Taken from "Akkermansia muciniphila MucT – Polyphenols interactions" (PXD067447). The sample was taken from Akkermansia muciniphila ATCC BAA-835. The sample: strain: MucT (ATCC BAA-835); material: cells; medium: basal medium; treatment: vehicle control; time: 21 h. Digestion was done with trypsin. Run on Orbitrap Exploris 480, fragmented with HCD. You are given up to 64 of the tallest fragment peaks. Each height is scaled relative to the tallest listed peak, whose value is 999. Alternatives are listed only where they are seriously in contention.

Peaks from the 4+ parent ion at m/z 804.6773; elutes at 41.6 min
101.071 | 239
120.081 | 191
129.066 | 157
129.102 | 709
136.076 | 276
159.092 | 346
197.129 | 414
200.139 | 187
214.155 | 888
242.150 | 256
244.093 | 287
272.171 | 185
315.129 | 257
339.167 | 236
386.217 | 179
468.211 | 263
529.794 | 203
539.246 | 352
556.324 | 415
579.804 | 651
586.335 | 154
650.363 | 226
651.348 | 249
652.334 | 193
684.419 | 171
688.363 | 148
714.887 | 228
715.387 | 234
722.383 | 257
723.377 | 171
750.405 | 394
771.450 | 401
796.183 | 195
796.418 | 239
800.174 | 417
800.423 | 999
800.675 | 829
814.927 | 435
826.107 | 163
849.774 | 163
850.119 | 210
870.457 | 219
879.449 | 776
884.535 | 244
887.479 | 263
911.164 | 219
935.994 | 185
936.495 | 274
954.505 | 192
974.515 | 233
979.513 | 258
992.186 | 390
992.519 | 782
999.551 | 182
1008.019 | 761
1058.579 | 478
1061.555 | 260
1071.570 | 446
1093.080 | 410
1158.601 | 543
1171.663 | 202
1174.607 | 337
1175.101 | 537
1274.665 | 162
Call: QINEALAKYGIGSIEEAEQLC[Propionamide]LSKGINPR - 90%
Mods: propionamide on C21
Precursor mass error: +4.5 ppm
Protein: GGGtGRT protein (Amuc_1903, B2UNK1)
Residues: 13-41
Taxon: Akkermansia muciniphila
Stretches of unproven order: Q1-I2, N3-E4, G10-I11, G25-I26, P28-R29
Assigned peaks: 272.171 (y2+), 386.217 (y3+), 556.324 (y5+), 684.419 (y6+), 771.450 (y7+), 884.535 (y8+), 1058.579 (y9+), 529.794 (y9++), 1171.663 (y10+), 586.335 (y10++), 650.363 (y11++), 714.887 (y12++), 750.405 (y13++), 814.927 (y14++), 879.449 (y15++), 935.994 (y16++), 979.513 (y17++), 1008.019 (y18++), 1093.080 (y20++), 1174.607 (y21++), 826.107 (y22+++), 849.774 (y23+++), 887.479 (y24+++), 911.164 (y25+++), 992.186 (y27+++), 242.150 (b2+), 870.457 (y15-H2O++), 339.167 (b3-NH3+), 468.211 (b4-NH3+), 539.246 (b5-NH3+), 651.348 (b6-H2O+), 652.334 (b6-NH3+), 722.383 (b7-H2O+), 723.377 (b7-NH3+), 101.071 (a1+), 214.155 (a2+), 800.174 (precursor-H2O++++), 800.423 (precursor-NH3++++), 200.139 (int AK), 244.093 (int NE), 315.129 (int NEA), 136.076 (imm Y), 715.387 (y12++ iso1), 800.675 (precursor-NH3++++ iso1), 936.495 (y16++ iso1), 992.519 (y27+++ iso1), 1175.101 (y21++ iso1)